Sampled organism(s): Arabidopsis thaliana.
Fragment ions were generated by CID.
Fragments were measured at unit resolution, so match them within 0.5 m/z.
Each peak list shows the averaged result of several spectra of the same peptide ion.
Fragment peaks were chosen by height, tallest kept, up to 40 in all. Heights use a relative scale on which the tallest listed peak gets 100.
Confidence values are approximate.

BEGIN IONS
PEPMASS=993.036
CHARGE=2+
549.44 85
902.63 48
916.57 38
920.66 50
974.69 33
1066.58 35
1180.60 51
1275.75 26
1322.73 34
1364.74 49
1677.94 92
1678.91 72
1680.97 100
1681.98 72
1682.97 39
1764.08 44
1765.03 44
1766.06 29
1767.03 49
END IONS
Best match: [iTRAQ8plex]-VGC[Carbamidomethyl]LSVLC[Carbamidomethyl]EDPK[iTRAQ8plex]
Conf.: 90%
Modified residues: an iTRAQ 8-plex tag on the N-terminus, carbamidomethylation on C3, carbamidomethylation on C8 and an iTRAQ 8-plex tag on K12; Chemical formula: C71[13C]14H145N21[15N]2O26S2; Explained intensity: 18%; Backbone bonds with an ion: 3 of 11; Protein match: Aspartate aminotransferase, mitochondrial (ASP1, P46643); Protein positions: 286-297; Organism: Arabidopsis thaliana
Marked peaks:
b6-H2O	902.63
b6	920.66
b9	1322.73
y9	1364.74